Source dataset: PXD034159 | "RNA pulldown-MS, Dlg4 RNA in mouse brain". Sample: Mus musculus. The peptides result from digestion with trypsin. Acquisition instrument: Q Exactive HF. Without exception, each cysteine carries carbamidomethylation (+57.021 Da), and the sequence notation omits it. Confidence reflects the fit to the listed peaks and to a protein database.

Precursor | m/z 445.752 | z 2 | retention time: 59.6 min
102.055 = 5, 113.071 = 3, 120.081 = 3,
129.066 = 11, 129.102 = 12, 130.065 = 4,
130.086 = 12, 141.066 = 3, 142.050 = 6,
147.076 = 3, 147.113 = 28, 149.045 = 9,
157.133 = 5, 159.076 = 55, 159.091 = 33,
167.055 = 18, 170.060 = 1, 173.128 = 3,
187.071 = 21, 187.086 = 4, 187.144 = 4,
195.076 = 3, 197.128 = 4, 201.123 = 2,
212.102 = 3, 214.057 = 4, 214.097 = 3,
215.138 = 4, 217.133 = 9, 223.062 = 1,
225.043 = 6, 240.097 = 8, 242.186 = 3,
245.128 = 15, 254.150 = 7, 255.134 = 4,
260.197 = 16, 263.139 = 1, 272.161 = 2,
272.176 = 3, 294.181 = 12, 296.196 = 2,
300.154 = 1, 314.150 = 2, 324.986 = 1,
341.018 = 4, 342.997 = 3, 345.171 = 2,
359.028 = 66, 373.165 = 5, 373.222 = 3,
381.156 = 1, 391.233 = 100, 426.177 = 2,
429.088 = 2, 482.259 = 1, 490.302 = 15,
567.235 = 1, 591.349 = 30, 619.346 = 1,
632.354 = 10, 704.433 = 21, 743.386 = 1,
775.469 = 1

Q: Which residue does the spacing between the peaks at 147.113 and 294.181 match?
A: Taking the difference yields 147.068, in agreement with phenylalanine (F), residue mass 147.068.

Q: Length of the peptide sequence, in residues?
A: Its length is 8 residues.

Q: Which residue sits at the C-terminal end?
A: Lysine, i.e. K.

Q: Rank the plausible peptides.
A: N[+0.9840]AITVPFK (prob. 99%)

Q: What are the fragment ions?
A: 391.233 is y3, 159.076 is a2, 591.349 is y5, 147.113 is y1, 187.071 is b2, 704.433 is y6, 245.128 is internal-PF, 490.302 is y4, 129.102 is y1-H2O, 130.086 is y1-NH3, 294.181 is y2, 217.133 is internal-PF-CO, 197.128 is internal-VP, 215.138 is internal-IT, 187.144 is internal-IT-CO, 173.128 is internal-TV-CO, 373.222 is y3-H2O, 120.081 is immonium F, 201.123 is internal-TV, 272.161 is a3, 300.154 is b3, 775.469 is y7, 482.259 is b5-H2O